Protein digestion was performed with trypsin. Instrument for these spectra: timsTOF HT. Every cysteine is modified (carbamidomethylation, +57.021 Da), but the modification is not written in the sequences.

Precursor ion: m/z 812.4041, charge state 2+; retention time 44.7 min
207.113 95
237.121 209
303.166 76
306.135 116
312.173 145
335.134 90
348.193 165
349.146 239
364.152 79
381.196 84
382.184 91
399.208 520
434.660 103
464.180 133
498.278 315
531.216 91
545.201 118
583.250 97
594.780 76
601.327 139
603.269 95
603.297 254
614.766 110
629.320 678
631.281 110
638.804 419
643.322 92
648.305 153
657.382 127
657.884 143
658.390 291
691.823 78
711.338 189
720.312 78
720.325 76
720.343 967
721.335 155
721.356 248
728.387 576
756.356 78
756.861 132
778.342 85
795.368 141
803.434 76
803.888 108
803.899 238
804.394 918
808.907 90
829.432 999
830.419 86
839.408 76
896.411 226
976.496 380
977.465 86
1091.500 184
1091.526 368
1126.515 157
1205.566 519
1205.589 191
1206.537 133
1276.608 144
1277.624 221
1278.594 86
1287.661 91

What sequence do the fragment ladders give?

Precursor m/z = 812.4041, charge = 2+, neutral mass = 1622.794 Da.

Here is the y series, read from the C-terminus and starting from water plus a proton (19.018):
y2 312.173: +293.155 = a gap, perhaps H + R
y3 399.208: +87.035 = S
y4 498.278: +99.070 = V
y5 629.320: +131.042 = M
y6 728.387: +99.067 = V
y7 829.432: +101.045 = T
y8 976.496: +147.064 = F
y9 1091.526: +115.030 = D
y10 1205.566: +114.040 = N
y11 1276.608: +71.042 = A
The gap from the last y ion to the whole peptide (MH+) is 347.19, which corresponds to an unassigned stretch

Reading from the N-terminal end, the b series starts at a proton (1.007):
b(n) 348.193: +347.186 = an unassigned stretch
b(n) 648.305: +300.112 = a gap, perhaps H + Y, or N + W
b(n) 795.368: +147.063 = F
b(n) 896.411: +101.043 = T
b(n) 1126.515: +230.104 = a gap, perhaps E + T, or M + V

Putting the steps together: (347.186 Da)ANDFTVMVS(293.155 Da). This is not a full sequence.

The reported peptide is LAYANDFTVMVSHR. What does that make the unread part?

The gap of 347.186 is LAY, calculated 347.185.
The gap of 293.155 is HR, calculated 293.160.
The peptide's calculated mass is 1622.788 Da.

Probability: 0.99
Annotation: y2 = 312.173, b3 = 348.193, int DFT = 364.152, y3-18 = 381.196, y3-17 = 382.184, y3 = 399.208, int YAND = 464.180, y4 = 498.278, y10-17^2+ = 594.780, y10^2+ = 603.297, y5 = 629.320, b6-17 = 631.281, y11^2+ = 638.804, b6 = 648.305, y12-18^2+ = 711.338, y12^2+ = 720.343, y6 = 728.387, b7-17 = 778.342, b7 = 795.368, p-17^2+ = 803.888, y7 = 829.432, b8 = 896.411, y8 = 976.496, b9-18 = 977.465, y9 = 1091.526, b10 = 1126.515, y10 = 1205.566, y11 = 1276.608